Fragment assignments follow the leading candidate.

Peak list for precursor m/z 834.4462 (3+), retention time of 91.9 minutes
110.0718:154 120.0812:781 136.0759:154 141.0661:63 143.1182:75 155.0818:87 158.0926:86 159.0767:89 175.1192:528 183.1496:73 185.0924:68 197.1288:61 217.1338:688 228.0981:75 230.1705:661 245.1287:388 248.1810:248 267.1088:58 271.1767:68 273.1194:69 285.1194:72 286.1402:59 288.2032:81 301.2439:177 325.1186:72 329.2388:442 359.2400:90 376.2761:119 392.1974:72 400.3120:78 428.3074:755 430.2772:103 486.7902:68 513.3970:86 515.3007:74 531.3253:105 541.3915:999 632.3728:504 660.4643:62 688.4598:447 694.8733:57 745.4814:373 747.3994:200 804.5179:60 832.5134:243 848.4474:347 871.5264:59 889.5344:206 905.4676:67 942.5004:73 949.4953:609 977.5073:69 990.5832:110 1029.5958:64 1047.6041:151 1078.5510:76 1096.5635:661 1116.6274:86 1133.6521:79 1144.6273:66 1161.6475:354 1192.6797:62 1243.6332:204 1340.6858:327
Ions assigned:
175.1192	y_1
288.2032	y_2
359.2400	y_3
430.2772	y_4
531.3253	y_5
632.3728	y_6
747.3994	y_7
848.4474	y_8
949.4953	y_9
1096.5635	y_10
1243.6332	y_11
1340.6858	y_12
329.2388	b_1
428.3074	b_2
541.3915	b_3
688.4598	b_4
745.4814	b_5
832.5134	b_6
889.5344	b_7
990.5832	b_8
1047.6041	b_9
1161.6475	b_10
158.0926	y_1-NH3
271.1767	y_2-NH3
1078.5510	y_10-H2O
871.5264	b_7-H2O
1029.5958	b_9-H2O
1144.6273	b_10-NH3
301.2439	a_1
400.3120	a_2
513.3970	a_3
660.4643	a_4
804.5179	a_6
1133.6521	a_10
141.0661	GT-H2O internal
159.0767	GT internal
217.1338	PF-CO internal
245.1287	PF internal
273.1194	TGN internal
392.1974	PFF internal
120.0812	imm. F
230.1705	intact tag
Best match: [+229.1629]-VVIFGSGTGNPFFTTDTTAALR (confidence 99%)
Calculated monoisotopic mass: 2500.3165 Da | Mass error: +0.1 ppm | Matched intensity: 86% | From protein: Uridylate kinase (pyrH, Q31QY1) | Precursor neutral mass: 2500.317 Da | Stretches of unproven order: none

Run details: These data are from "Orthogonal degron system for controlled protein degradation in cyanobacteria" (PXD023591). Derived from Synechococcus elongatus PCC 7942 = FACHB-805. Experimental condition: strain: PCC 7942; method: TMT labelling, nanoLC-MS/MS Q Exactive HF-X, HCD DDA; mixed conditions: uninduced, 2 h induced, 4 h induced degron system (3 replicates each). Protein digestion was performed with trypsin.